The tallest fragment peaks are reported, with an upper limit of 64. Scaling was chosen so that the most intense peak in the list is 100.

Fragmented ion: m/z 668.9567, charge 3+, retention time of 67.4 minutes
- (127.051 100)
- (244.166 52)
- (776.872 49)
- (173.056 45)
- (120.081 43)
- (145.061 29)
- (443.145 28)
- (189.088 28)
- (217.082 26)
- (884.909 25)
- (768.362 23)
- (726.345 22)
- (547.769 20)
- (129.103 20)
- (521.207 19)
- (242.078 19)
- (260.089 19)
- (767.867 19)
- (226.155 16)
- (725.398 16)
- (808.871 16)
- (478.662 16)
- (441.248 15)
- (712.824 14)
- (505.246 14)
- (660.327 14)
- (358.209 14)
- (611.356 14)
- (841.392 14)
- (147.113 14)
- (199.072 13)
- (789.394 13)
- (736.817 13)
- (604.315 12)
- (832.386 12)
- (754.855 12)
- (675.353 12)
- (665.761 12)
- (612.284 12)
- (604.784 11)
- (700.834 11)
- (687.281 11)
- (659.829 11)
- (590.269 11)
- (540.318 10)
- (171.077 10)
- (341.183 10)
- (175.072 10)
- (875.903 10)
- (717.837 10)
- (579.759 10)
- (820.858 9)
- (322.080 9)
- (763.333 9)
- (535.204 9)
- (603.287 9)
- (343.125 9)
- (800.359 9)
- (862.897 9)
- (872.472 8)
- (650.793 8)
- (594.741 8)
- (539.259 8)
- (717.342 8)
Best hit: GDSETDLEALFNAVM[+15.9949]NPK with a calcium ion in place of two protons (+37.947 Da); the site is not settled
Confidence: fairly high
Alternatives: nothing close
Organism: Homo sapiens
Measured neutral mass: 2003.848 Da
Assigned peaks: 120.081 (immonium F) | 129.103 (y1-H2O) | 145.061 (a2) | 147.113 (y1) | 173.056 (b2) | 226.155 (y2-H2O) | 242.078 (b3-H2O) | 244.166 (y2) | 260.089 (b3) | 341.183 (y3-NH3) | 358.209 (y3) | 441.248 (y4-CH4SO) | 505.246 (y4) | 540.318 (y5-CH4SO) | 604.315 (y5) | 611.356 (y6-CH4SO) | 675.353 (y6) | 700.834 (y12 2+) | 725.398 (y7-CH4SO) | 776.872 (y14-CH4SO 2+) | 789.394 (y7) | 800.359 (y14-NH3 2+) | 808.871 (y14 2+) | 872.472 (y8-CH4SO)

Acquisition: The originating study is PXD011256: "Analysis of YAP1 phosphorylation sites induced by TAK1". The sample comes from Homo sapiens. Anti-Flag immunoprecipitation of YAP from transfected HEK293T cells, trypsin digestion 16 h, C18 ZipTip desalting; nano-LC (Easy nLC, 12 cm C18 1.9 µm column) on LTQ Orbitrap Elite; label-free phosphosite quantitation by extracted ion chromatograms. Experimental condition: strain: HEK293T; material: cells; genotype: Flag-YAP with HA-TAK1 kinase-dead overexpression; extract: anti-Flag immunoprecipitate (YAP). Digestion of the proteins employed trypsin. Run on LTQ Orbitrap Elite, fragmented with HCD.